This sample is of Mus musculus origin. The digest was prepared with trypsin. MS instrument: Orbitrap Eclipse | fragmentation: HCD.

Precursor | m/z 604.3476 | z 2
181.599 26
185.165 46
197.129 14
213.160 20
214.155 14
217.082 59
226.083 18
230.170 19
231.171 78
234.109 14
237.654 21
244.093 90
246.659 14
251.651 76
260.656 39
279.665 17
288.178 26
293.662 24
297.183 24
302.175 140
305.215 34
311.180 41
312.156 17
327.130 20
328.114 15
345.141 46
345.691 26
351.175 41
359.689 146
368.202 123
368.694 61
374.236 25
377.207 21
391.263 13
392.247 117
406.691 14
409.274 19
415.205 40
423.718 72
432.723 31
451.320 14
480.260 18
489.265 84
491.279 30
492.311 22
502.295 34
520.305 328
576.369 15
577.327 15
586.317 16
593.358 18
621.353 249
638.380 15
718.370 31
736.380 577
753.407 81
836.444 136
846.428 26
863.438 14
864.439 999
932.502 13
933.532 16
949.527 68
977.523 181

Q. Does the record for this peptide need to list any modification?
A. Yes. To be listed: a TMTpro tag on the N-terminus.

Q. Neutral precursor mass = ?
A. Neutral mass: 1206.681 Da; formula: (m/z − 1.00728) × 2.

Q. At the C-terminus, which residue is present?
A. Leucine or isoleucine, L/I.

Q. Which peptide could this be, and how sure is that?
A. (tmtpro)-SQTDQLVL 99%

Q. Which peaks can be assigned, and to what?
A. 864.439 b5; 736.380 b4; 520.305 b2; 621.353 b3; 977.523 b6; 836.444 a5; 392.247 b1; 244.093 DQ internal; 231.171 y2; 949.527 a6; 217.082 TD internal; 345.141 QTD internal; 502.295 b2-H2O; 305.215 whole tag; 718.370 b4-H2O; 846.428 b5-H2O; 492.311 a2; 213.160 y2-H2O; 327.130 QTD-H2O internal; 593.358 a3

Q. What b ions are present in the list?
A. b1, b2, b3, b4, b5 and b6.

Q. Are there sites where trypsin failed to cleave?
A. No missed cleavages.

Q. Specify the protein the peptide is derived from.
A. Ubiquilin-2 (Ubqln2, Q9QZM0), residues 67 to 74.